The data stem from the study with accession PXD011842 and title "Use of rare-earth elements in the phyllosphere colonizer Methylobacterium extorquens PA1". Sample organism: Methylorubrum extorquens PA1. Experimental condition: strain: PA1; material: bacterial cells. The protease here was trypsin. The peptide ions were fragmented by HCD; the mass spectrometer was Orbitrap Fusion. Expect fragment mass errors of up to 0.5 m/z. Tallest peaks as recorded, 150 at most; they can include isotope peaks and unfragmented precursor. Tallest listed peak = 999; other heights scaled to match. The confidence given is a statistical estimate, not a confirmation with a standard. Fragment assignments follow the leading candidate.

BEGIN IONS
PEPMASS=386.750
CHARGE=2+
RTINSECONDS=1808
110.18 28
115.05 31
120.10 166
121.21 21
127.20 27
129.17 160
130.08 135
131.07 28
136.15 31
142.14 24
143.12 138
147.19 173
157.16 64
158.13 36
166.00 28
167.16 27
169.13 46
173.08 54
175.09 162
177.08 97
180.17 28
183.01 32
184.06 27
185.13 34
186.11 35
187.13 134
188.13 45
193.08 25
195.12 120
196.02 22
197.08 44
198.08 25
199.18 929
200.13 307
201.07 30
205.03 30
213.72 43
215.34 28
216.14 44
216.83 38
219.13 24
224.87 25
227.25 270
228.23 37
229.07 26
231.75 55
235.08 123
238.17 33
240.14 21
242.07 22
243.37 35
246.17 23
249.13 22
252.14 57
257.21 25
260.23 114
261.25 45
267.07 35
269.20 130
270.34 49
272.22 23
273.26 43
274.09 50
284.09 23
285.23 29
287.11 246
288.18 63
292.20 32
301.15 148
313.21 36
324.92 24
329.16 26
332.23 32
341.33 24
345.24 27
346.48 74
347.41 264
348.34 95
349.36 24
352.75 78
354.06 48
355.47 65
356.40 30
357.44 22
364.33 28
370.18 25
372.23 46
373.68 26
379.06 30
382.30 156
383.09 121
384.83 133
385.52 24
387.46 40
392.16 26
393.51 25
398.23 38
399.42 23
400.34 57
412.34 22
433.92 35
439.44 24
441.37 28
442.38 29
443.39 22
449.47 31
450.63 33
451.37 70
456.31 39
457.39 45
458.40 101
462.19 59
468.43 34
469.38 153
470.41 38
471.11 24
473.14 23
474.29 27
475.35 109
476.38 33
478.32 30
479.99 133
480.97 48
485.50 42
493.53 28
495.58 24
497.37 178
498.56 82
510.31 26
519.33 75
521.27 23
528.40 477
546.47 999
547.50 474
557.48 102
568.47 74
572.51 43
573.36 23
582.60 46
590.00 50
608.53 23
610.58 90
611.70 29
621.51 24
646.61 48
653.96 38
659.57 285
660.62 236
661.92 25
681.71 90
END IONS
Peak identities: 147.19 = y1 +K, 260.23 = y2 +L, 347.41 = y3 +S, 475.35 = y4 +Q, 546.47 = y5 +A, 659.57 = y6 +L, 227.25 = b2 +LL, 129.17 = y1-H2O, 458.40 = y4-NH3, 608.53 = b6-H2O, 199.18 = a2, 476.38 = y4 iso1, 547.50 = y5 iso1
Match: LLAQSLK (0.98)
Monoisotopic mass: 771.4854 Da
Matched intensity: 33%
Bonds covered: 6 of 6
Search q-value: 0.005
From protein: Formylmethanofuran dehydrogenase subunit C (Mext_1824, A0ABF7PFK3)
Protein positions: 226-232
Measured neutral mass: 771.485 Da